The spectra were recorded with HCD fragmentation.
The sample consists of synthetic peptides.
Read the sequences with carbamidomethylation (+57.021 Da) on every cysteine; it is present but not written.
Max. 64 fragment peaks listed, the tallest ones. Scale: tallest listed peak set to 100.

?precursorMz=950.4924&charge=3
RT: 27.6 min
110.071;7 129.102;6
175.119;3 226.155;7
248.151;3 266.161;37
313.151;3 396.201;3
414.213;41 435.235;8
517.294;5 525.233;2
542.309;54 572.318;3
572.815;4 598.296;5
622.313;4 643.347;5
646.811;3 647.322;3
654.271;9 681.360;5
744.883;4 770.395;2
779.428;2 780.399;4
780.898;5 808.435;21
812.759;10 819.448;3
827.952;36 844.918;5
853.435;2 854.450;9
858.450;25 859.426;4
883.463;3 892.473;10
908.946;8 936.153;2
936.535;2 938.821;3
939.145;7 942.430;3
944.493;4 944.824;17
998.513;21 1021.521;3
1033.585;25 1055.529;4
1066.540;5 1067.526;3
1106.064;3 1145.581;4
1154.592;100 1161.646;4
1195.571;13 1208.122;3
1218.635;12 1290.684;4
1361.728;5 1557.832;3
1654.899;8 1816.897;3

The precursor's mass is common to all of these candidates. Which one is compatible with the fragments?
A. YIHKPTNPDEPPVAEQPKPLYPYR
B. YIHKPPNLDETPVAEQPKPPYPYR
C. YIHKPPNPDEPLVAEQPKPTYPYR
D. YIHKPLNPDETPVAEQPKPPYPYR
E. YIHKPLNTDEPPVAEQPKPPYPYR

A - YIHKPTNPDEPPVAEQPKPLYPYR. How many b and y ions match? 34 for A, 9 for B, 9 for C, 9 for D and 9 for E.

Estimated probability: 99%
Assignments: y(20)++ = 1154.592 | b(4)+ = 542.309 | b(3)+ = 414.213 | internal-HK = 266.161 | y(14)++ = 827.952 | y(8)+ = 1033.585 | y(22)+++ = 858.450 | y(6)+ = 808.435 | y(17)++ = 998.513 | parent-NH3+++ = 944.824 | b(10)+ = 1195.571 | y(21)++ = 1218.635 | y(15)++ = 892.473 | y(21)+++ = 812.759 | b(7)+ = 854.450 | internal-PTNPDE = 654.271 | b(16)++ = 908.946 | y(14)+ = 1654.899 | y(3)+ = 435.235 | internal-KP = 226.155 | H immonium = 110.071 | b(15)++ = 844.918 | y(8)++ = 517.294 | y(4)+ = 598.296 | y(11)+ = 1361.728 | b(9)+ = 1066.540 | b(14)++ isotope = 780.898 | y(11)++ = 681.360 | y(9)-NH3++ = 572.815 | b(14)++ = 780.399 | parent-H2O+++ = 944.493 | b(13)++ = 744.883 | y(10)+ = 1290.684 | y(9)+ = 1161.646 | y(18)++ = 1055.529 | y(20)-H2O++ = 1145.581 | b(11)++ = 646.811 | y(13)+ = 1557.832 | b(3)-H2O+ = 396.201 | y(14)-NH3++ = 819.448 | y(1)+ = 175.119 | y(19)++ = 1106.064 | internal-PTN = 313.151 | b(21)++ = 1208.122 | b(18)++ = 1021.521 | y(15)-H2O++ = 883.463 | b(16)+ = 1816.897 | y(13)++ = 779.428 | y(7)+ = 936.535 | internal-PTNPD = 525.233